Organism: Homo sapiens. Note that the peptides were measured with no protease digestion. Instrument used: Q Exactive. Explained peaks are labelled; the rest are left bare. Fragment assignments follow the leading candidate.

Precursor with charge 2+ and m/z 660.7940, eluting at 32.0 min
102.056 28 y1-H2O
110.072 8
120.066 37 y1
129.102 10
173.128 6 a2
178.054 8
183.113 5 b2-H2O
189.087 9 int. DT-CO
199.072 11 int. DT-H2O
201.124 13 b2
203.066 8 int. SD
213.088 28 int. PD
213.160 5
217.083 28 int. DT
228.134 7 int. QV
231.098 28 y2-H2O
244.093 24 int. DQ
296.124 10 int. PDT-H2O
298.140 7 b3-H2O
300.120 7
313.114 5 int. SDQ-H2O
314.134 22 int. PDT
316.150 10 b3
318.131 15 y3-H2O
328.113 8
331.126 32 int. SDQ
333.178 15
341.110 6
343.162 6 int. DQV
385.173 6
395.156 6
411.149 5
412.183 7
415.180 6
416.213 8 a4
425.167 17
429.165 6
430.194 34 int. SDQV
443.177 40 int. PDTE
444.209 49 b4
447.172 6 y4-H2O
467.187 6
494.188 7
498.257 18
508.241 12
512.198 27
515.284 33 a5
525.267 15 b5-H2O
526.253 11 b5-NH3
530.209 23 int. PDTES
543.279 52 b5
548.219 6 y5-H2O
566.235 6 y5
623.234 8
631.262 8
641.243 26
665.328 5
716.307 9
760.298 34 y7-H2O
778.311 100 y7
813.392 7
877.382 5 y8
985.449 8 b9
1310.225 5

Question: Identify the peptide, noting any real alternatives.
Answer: LSDQVPDTESET (0.99)

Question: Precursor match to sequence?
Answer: Computed m/z 660.7937, giving +0.4 ppm error.

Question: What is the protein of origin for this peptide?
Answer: Complement C3 (C3, P01024), residues 967 to 978; it is shared, with other genes numbering 1.

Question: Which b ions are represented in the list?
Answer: b2, b3, b4, b5 and b9.